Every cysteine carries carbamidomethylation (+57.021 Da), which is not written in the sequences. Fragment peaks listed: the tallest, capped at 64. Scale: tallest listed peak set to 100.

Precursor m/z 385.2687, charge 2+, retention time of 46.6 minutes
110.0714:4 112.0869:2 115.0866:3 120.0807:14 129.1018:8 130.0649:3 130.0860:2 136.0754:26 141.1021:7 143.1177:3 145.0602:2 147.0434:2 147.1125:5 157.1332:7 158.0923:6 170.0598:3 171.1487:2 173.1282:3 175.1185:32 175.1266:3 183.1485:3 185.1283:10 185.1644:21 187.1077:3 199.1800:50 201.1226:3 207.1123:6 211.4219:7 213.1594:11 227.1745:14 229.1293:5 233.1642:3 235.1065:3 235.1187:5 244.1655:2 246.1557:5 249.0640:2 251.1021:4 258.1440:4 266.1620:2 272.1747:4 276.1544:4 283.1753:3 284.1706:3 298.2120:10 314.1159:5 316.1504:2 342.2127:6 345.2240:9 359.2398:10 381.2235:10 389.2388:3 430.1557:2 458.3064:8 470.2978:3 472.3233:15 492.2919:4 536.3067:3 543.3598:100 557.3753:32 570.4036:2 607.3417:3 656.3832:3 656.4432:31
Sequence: ILAILAR
Probability correct: 0.80
Alternative assignments: IIALIAR (confidence 0.15)
Mass alone cannot separate the I and L versions.
Identified fragments (first sequence):
112.0869 imm(R-NH3)
157.1332 internal-LA-CO
158.0923 y1-NH3
175.1185 y1
185.1283 internal-LA
199.1800 a2
227.1745 b2
229.1293 y2-NH3
246.1557 y2
298.2120 b3
342.2127 y3-NH3
359.2398 y3
472.3233 y4
543.3598 y5
656.4432 y6

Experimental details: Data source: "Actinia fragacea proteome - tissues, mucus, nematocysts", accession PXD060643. Species of origin: Actinia fragacea. Sample details: material: nematocysts; extract: SDT buffer protein extract, trypsin digest. The sample was digested using trypsin. Spectra from Q Exactive HF.